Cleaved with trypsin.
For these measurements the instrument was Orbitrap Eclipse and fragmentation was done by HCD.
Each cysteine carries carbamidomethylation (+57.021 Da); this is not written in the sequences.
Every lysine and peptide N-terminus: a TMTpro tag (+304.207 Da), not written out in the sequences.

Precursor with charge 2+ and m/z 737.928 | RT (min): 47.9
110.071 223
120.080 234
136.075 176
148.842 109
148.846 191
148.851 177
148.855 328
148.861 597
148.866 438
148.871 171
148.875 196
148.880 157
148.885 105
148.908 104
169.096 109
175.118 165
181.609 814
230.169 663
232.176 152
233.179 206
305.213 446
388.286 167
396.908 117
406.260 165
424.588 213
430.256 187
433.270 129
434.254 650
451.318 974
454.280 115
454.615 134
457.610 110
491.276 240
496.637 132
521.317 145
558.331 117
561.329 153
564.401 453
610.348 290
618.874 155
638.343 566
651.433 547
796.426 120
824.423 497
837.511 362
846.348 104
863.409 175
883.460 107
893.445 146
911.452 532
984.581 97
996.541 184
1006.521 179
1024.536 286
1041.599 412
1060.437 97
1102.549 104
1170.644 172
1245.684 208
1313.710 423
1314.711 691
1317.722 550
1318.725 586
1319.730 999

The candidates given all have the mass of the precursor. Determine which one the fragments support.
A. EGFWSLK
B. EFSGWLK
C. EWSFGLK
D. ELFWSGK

Choice A, EGFWSLK. Match counts for b and y ions: 12 for A, 6 for B, 6 for C and 4 for D.

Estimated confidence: high, 99%
Ion assignments: 451.318 = y1; 564.401 = y2; 651.433 = y3; 837.511 = y4; 984.581 = y5; 1041.599 = y6; 434.254 = b1; 491.276 = b2; 638.343 = b3; 824.423 = b4; 911.452 = b5; 1024.536 = b6; 893.445 = b5-H2O; 1006.521 = b6-H2O; 406.260 = a1; 610.348 = a3; 796.426 = a4; 883.460 = a5; 996.541 = a6; 120.080 = F immonium; 305.213 = cleaved tag